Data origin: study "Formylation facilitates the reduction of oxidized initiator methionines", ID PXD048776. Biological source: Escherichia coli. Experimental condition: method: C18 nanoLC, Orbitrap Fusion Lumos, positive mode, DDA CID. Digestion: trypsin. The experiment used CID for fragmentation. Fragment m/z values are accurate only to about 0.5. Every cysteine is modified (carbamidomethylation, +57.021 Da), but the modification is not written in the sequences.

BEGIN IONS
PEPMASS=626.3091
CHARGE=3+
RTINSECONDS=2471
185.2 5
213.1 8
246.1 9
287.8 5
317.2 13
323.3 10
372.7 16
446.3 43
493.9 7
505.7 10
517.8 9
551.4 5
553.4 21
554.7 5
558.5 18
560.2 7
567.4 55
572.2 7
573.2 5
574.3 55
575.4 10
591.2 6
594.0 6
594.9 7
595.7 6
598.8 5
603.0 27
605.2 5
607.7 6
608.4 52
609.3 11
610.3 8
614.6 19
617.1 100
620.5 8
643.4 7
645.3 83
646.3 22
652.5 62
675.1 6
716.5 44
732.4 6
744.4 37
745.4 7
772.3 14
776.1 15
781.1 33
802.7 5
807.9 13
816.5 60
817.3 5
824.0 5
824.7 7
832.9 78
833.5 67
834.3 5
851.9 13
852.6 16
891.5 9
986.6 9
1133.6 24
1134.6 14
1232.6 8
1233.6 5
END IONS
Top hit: LVNSDDRDAFVAQEAAR
Match confidence: 99%
Other contenders: nothing close
Mods: none | Formula: C78H125N25O29 | Theoretical neutral mass: 1875.9075 Da | Protein: Putative oxidoreductase YgfK (ygfK, Q8XD75) | Protein positions: 881-897 | Protein's organism: Escherichia coli | Peptide ends: one end was not made by the enzyme | Order not fixed by the main ion series: L1-V2, D6-A9
Fragment assignments: 617.1 b11++ or y11++, 645.3 y6, 832.9 y15++, 652.5 b12++, 816.5 b15++, 567.4 b10++, 574.3 y5, 716.5 b13++, 446.3 y4 or y8++, 744.4 y7, 781.1 b14++, 1133.6 b10, 646.3 y6 M+1, 558.5 b10-H2O++, 372.7 y7++, 776.1 y14++, 1134.6 b10 M+1, 851.9 b16++, 807.9 b15-NH3++ or b15-H2O++, 317.2 y3, 323.3 y6++, 575.4 y5 M+1, 517.8 y14+++, 246.1 y2, 891.5 y8, 986.6 b9, 1232.6 b11, 620.5 p-H2O+++, 213.1 b2, 745.4 y7 M+1, 643.4 b12-H2O++, 493.9 b9++, 732.4 y13++, 675.1 y12++, 287.8 y5++, 824.0 y15-H2O++, 185.2 a2